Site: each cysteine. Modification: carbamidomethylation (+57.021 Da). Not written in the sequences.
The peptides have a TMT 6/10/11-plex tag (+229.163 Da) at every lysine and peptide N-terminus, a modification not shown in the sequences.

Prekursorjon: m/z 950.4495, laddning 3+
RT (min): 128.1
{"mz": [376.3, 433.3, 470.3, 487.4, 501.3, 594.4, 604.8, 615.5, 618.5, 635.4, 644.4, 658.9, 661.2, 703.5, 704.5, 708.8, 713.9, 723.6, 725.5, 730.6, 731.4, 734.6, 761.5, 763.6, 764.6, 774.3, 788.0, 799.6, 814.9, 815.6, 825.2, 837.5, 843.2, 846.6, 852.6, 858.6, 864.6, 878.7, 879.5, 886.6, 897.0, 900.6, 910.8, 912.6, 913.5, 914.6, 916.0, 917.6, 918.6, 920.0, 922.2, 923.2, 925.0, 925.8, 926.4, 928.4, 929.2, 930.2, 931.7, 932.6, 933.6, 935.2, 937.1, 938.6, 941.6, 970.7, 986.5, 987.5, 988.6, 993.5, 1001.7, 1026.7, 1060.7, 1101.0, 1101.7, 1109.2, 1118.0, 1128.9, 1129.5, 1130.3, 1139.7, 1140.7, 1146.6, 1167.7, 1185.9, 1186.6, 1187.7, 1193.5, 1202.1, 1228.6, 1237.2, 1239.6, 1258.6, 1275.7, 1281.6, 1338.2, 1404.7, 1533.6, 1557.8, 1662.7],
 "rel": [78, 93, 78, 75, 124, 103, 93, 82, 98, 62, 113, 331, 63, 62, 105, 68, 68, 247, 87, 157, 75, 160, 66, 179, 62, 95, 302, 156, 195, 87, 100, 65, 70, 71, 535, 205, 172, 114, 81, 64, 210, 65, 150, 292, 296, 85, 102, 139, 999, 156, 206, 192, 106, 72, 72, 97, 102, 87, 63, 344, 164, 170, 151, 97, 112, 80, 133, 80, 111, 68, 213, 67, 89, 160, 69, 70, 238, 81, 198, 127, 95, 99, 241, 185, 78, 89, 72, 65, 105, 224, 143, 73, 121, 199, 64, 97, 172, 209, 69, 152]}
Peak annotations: {"615.5": "y5", "730.6": "y6 +D", "858.6": "y7 +Q", "986.5": "y8 +Q", "1146.6": "y9 +C", "1275.7": "y10 +E", "1404.7": "y11 +E", "1533.6": "y12 +E", "1662.7": "y13 +E", "925.0": "y14++ +W", "993.5": "y15++ +H", "635.4": "b3 +EYL", "864.6": "b5 +QT", "1001.7": "b6 +H", "501.3": "b6++", "1187.7": "b7 +W", "594.4": "b7++", "658.9": "b8++ +E", "723.6": "b9++ +E", "788.0": "b10++ +E", "852.6": "b11++ +E", "932.6": "b12++ +C", "1060.7": "b14++ +QQ", "1118.0": "b15++ +D", "1167.7": "b16++ +V", "1281.6": "b18++ +S[Formyl]L", "1338.2": "b19++ +L", "1258.6": "y10-NH3", "1237.2": "y19-H2O++", "846.6": "b5-H2O", "1557.8": "b10-NH3", "1109.2": "b15-H2O++", "731.4": "y6 13C"}
Shortlist:
1) EYLQTHWEEEECQQDVS[Formyl]LLR, probability 0.85
2) something unlisted, probability 0.15
Modified residues: formylation on S17
Elemental formula: C120[13C]4H186N31[15N]O43S
Theoretical neutral mass: 2848.3177 Da
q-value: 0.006
From protein: Enolase-phosphatase E1 (ENOPH1, Q9UHY7)
Stretches of unproven order: E1-L3, Q4-T5, S17-L18

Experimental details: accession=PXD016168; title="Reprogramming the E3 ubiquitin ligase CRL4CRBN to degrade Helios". Sample: Homo sapiens. Sample details: run type: fraction series; strain: Jurkat; material: cells; health: T-cell acute lymphoblastic leukemia cell line; time: 4 hours; tmt channels: vehicle (DMSO) x3, ALV1 1 µM, ALV2 1 µM; fraction: 22. Peptides were generated by digestion with trypsin. The spectra come from Orbitrap Fusion Lumos, and fragmentation was by CID. The fragment scans are low resolution (about ±0.5 m/z).